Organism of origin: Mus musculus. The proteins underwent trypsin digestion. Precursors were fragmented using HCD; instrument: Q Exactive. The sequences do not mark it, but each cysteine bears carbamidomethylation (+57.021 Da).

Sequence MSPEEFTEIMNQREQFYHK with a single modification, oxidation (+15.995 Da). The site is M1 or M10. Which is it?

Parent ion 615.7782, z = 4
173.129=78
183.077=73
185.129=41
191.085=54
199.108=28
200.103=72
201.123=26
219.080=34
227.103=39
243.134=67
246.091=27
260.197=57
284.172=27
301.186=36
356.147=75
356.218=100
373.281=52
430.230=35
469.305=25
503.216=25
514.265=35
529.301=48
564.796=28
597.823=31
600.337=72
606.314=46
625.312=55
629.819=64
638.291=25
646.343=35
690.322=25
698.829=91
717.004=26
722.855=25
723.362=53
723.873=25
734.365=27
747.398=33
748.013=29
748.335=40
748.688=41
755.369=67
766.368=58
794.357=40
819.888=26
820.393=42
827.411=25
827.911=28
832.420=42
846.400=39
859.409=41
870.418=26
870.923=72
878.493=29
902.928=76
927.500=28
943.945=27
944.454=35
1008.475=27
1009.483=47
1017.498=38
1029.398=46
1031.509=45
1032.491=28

Answer: M10 (MSPEEFTEIM[+15.9949]NQREQFYHK). The assignment to M10 agrees with b2 at 219.080, y10^2+ at 698.829 and y11^2+ at 755.369, while the assignment to M1 does not.

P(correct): 0.99
Interpreted peaks: 284.172 y2 +HK | 625.312 y9^2+ | 698.829 y10^2+ +M[+15.9949] | 755.369 y11^2+ +I | 819.888 y12^2+ +E | 870.418 y13^2+ +T | 943.945 y14^2+ +F | 1008.475 y15^2+ +E | 748.013 y17^3+ +PE | 219.080 b2 +MS | 690.322 y10-NH3^2+ | 191.085 a2 | 820.393 y12^2+ M+1 | 944.454 y14^2+ M+1